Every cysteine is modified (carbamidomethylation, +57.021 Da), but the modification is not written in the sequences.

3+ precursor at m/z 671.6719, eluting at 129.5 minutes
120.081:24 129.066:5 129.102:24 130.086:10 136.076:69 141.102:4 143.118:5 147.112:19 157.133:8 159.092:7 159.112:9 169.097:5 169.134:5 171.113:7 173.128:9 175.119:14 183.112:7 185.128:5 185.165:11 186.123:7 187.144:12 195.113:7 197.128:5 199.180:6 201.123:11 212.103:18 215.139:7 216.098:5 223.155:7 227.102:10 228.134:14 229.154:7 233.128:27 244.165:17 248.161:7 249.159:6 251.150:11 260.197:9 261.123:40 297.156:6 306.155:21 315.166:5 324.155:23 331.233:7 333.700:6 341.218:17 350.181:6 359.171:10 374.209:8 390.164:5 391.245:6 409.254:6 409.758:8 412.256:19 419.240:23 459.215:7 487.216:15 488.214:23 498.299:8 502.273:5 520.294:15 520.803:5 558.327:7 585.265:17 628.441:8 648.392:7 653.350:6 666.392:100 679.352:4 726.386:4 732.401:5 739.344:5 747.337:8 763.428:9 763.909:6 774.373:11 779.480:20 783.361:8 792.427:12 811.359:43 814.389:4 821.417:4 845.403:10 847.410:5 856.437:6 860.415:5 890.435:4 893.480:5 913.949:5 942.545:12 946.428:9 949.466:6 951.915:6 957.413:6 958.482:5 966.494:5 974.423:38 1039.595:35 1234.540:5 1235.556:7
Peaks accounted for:
147.112  y1 +K
248.161  y2 +T
498.299  y4 +HI
666.392  y6 +PA
333.700  y6++
779.480  y7 +I
942.545  y8 +Y
1039.595  y9 +P
958.482  y16++
212.103  b2 +PN
359.171  b3 +F
488.214  b4 +E
585.265  b5 +P
811.359  b7 +PQ(deam)
974.423  b8 +Y
1234.540  b10 +PY
129.102  y1-H2O
130.086  y1-NH3
783.361  a7
946.428  a8
141.102  int. PA-CO
169.097  int. PA
187.144  int. IT-CO
195.113  int. PP
197.128  int. IT-H2O
215.139  int. IT
223.155  int. HI-CO
227.102  int. EP
233.128  int. YP-CO
251.150  int. HI
261.123  int. YP
306.155  int. PAH
324.155  int. EPP
374.209  int. PYI
390.164  int. PQ(deam)Y
419.240  int. IPAH
487.216  int. PPQ(deam)Y
679.352  int. PYIPAH
747.337  int. PPQ(deam)YPY
120.081  imm. F
136.076  imm. Y
Rank 1: PNFEPPQ(deam)YPYIPAHITK
Assignment confidence: 99%
Modifications: deamidation on Q7
Molecular formula: C97H137N21O26
Precursor mass error: -5.2 ppm
Backbone bonds with an ion: 13 of 16
Taxon: Homo sapiens
Precursor neutral mass: 2011.994 Da

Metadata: Taxonomy: Homo sapiens. Proteolytic enzyme: trypsin. Fragmentation mode: HCD.